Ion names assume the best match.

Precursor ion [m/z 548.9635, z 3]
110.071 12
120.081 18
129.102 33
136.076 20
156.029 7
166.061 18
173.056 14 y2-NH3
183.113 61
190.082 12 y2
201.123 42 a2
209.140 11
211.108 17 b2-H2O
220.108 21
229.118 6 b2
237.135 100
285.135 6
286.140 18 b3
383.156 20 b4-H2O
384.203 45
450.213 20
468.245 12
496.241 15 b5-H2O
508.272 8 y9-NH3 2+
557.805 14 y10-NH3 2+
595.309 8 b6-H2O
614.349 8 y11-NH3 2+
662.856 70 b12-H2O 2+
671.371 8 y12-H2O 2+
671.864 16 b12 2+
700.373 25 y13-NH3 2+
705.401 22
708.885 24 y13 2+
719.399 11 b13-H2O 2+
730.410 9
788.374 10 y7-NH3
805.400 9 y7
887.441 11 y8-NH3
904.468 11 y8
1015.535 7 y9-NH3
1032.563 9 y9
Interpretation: EVGDIVKVTRMNING, secure
Modified residues: none
Bonds covered: 7 of 14
Source protein: Crk-like protein (CRKL, P46109)
Position in protein: 259-273
Species: Homo sapiens

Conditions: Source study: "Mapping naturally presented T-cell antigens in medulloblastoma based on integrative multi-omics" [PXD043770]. This one is from Homo sapiens. Sample details: material: brain tumor tissue; clinical group: medulloblastoma; extract: HLA class II immunoprecipitation (Tü39 and L243). Which protease was used? None; the peptides were measured undigested. The instrument was Orbitrap Fusion Lumos, and the fragmentation method was HCD.